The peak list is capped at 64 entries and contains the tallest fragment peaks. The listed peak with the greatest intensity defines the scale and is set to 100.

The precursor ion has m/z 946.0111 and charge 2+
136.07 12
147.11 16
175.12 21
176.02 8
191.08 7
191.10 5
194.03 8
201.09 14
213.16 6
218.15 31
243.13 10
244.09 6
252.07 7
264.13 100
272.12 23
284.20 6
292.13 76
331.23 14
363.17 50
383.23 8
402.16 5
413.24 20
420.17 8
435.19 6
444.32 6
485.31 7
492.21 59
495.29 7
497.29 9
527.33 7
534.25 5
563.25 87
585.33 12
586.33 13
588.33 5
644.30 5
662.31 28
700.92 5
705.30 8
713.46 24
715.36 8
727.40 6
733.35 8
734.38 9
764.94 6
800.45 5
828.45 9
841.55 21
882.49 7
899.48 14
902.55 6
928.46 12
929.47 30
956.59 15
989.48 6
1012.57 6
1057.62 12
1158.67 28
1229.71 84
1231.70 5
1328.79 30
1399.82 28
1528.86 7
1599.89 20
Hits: {"[Carbamidomethyl]-AYAEAVATTDKPTAIIAK": 0.75, "something else": 0.25}
Fragment ions: Imm-Y (136.07), y1 (147.11), int(AE) (201.09), y2 (218.15), a2 (264.13), int(AEA) (272.12), b2 (292.13), y3 (331.23), b3 (363.17), int(PTAI) (383.23), int(YAEA) (435.19), y4 (444.32), b4 (492.21), b5 (563.25), b6-18 (644.30), b6 (662.31), y7 (713.46), b14-18^2+ (715.36), b7 (733.35), y15^2+ (764.94), y16^2+ (800.45), y8 (841.55), y9 (956.59), y10 (1057.62), y11 (1158.67), y12 (1229.71), y13 (1328.79), y14 (1399.82), y15 (1528.86), y16 (1599.89)

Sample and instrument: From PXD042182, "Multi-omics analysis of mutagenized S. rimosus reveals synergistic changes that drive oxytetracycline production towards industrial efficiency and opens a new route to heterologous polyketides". The sample is from Streptomyces rimosus subsp. rimosus. Recorded for this sample: material: cells. Peptides were generated by digestion with trypsin. The peptides were measured on Q Exactive HF. Fragment m/z values are singly charged equivalents where a charge could be assigned, and as recorded otherwise.